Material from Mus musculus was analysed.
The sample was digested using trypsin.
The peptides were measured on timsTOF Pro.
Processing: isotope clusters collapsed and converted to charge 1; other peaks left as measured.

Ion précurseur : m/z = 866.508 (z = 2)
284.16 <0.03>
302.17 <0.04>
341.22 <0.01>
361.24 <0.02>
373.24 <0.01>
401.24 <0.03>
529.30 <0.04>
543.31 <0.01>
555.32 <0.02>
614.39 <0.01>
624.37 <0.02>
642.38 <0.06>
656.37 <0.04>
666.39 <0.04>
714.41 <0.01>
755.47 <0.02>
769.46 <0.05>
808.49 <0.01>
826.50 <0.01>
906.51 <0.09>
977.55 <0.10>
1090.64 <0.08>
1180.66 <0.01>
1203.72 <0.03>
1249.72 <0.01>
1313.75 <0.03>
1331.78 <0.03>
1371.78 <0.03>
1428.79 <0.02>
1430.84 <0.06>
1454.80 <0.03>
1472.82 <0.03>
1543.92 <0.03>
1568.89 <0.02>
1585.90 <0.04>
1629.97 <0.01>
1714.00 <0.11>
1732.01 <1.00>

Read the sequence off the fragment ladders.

A precursor at m/z 866.508 with charge 2+ means a neutral mass of 1731.001 Da.

Stepping through the y ions from the C-terminus, beginning from water plus a proton (19.018):
y(n) 361.24: +342.22 = a stretch of undetermined residues
y(n) 555.32: +194.08 = a mass that would fit G + H
y(n) 656.37: +101.05 = T
y(n) 769.46: +113.09 = L/I
y(n) 906.51: +137.05 = H
y(n) 977.55: +71.04 = A
y(n) 1090.64: +113.09 = L/I
y(n) 1203.72: +113.08 = L/I
y(n) 1331.78: +128.06 = Q
y(n) 1430.84: +99.06 = V
y(n) 1543.92: +113.08 = L/I
Intact peptide (MH+) less the final y ion: 188.09 = a mass that would fit S + T

b series, N-terminal end first, starting from the mass of a proton (1.007):
b(n) 302.17: +301.16 = a stretch of undetermined residues
b(n) 401.24: +99.07 = V
b(n) 529.30: +128.06 = Q
b(n) 642.38: +113.08 = L/I
b(n) 755.47: +113.09 = L/I
b(n) 826.50: +71.03 = A
b(n) 1371.78: +545.28 = a stretch of undetermined residues
b(n) 1472.82: +101.04 = T
b(n) 1585.90: +113.08 = L/I
Beyond the last b ion, up to the whole peptide (MH+, less water): 128.10 = K

That gives [188.09]LVQLLAHLT[194.08]TLK; these steps do not settle the rest. L stands for leucine or isoleucine, which have the same mass.

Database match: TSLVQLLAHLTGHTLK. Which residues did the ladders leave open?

188.09 = TS (calculated 188.080)
194.08 = GH (calculated 194.080)
Peptide mass: 1731.004 Da (calculated).

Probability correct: 99%
Labelled peaks: 284.16 [b3-H2O+] | 302.17 [b3+] | 341.22 [internal LVQ] | 361.24 [y3+] | 373.24 [a4+] | 401.24 [b4+] | 529.30 [b5+] | 555.32 [y5+] | 614.39 [a6+] | 624.37 [b6-H2O+] | 642.38 [b6+] | 656.37 [y6+] | 666.39 [y12++] | 755.47 [b7+] | 769.46 [y7+] | 808.49 [b8-H2O+] | 826.50 [b8+] | 906.51 [y8+] | 977.55 [y9+] | 1090.64 [y10+] | 1203.72 [y11+] | 1313.75 [y12-H2O+] | 1331.78 [y12+] | 1371.78 [b13+] | 1430.84 [y13+] | 1454.80 [b14-H2O+] | 1472.82 [b14+] | 1543.92 [y14+] | 1568.89 [b15-NH3+] | 1585.90 [b15+] | 1732.01 [prec+]